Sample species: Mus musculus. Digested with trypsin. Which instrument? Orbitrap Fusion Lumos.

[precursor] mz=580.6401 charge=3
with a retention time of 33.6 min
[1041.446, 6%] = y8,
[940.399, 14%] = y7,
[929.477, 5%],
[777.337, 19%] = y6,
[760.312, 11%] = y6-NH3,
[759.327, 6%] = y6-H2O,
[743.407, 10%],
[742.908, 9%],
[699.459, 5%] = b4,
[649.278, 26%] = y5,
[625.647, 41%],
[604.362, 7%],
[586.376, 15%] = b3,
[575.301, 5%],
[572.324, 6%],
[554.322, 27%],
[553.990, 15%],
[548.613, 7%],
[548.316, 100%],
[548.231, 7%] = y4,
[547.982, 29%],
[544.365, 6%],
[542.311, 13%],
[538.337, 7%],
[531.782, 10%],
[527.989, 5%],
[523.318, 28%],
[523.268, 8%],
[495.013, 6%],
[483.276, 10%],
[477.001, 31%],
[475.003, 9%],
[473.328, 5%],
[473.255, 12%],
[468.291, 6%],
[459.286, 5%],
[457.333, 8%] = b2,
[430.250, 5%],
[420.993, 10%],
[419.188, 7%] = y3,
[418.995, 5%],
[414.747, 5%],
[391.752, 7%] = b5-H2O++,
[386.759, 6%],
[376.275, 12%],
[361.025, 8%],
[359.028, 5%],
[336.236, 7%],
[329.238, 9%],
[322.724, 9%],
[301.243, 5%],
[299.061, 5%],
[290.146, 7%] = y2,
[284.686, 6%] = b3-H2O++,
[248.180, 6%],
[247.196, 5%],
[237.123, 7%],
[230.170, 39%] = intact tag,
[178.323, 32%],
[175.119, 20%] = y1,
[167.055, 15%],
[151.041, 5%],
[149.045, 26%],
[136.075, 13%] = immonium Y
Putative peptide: VK(tmt)ELTYQTEEDR
Confidence: confident
Formula: C72[13C]4H123N18[15N]O27 | Bonds covered: 10 of 11 | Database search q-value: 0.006 | Precursor neutral mass: 1738.898 Da